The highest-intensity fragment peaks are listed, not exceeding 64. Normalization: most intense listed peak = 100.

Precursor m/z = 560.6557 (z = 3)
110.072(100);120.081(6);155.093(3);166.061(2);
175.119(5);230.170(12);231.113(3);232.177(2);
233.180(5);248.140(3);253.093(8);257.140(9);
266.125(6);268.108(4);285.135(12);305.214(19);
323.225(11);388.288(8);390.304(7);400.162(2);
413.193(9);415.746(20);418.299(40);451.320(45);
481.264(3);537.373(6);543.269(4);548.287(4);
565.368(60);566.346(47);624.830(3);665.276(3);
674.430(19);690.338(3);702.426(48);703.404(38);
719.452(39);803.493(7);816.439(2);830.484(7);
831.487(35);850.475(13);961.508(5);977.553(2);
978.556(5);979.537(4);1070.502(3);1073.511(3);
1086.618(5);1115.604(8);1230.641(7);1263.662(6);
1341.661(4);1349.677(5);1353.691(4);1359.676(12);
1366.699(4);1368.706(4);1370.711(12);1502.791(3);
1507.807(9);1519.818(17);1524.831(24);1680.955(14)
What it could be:
1. (tmtpro)-LFHQFHDK(tmtpro) (99%)
Chemical formula: C67[13C]14H120N16[15N]4O18; Calculated monoisotopic mass: 1678.9441 Da; Share of listed intensity explained: 63%; Organism: Python bivittatus; Precursor neutral mass: 1678.945 Da; Residues whose order the peaks leave open: none
Assigned peaks:
110.072(100) imm(H);120.081(6) imm(F);155.093(3) none;166.061(2) none;
175.119(5) none;230.170(12) none;231.113(3) none;232.177(2) none;
233.180(5) none;248.140(3) none;253.093(8) int HD;257.140(9) int FH-28;
266.125(6) int HQ;268.108(4) none;285.135(12) int FH;305.214(19) cleaved tag;
323.225(11) none;388.288(8) none;390.304(7) a1;400.162(2) int FHD;
413.193(9) int FHQ;415.746(20) b4(2+);418.299(40) b1;451.320(45) y1;
481.264(3) none;537.373(6) a2;543.269(4) none;548.287(4) none;
565.368(60) b2;566.346(47) y2;624.830(3) none;665.276(3) none;
674.430(19) a3;690.338(3) none;702.426(48) b3;703.404(38) y3;
719.452(39) none;803.493(7) none;816.439(2) none;830.484(7) b4;
831.487(35) none;850.475(13) y4;961.508(5) y5-17;977.553(2) b5;
978.556(5) none;979.537(4) none;1070.502(3) none;1073.511(3) none;
1086.618(5) none;1115.604(8) none;1230.641(7) none;1263.662(6) none;
1341.661(4) none;1349.677(5) none;1353.691(4) none;1359.676(12) none;
1366.699(4) none;1368.706(4) none;1370.711(12) none;1502.791(3) none;
1507.807(9) none;1519.818(17) none;1524.831(24) none;1680.955(14) none

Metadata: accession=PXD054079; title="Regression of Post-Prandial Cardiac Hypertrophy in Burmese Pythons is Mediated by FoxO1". The sample material stems from Python bivittatus. Sample conditions: material: heart ventricle tissue; mixed: pooled feeding timepoints (TMT multiplex). The protease here was trypsin. Instrument used: Q Exactive HF-X. Fragment peaks have been charge-reduced to 1+ wherever their charge could be determined.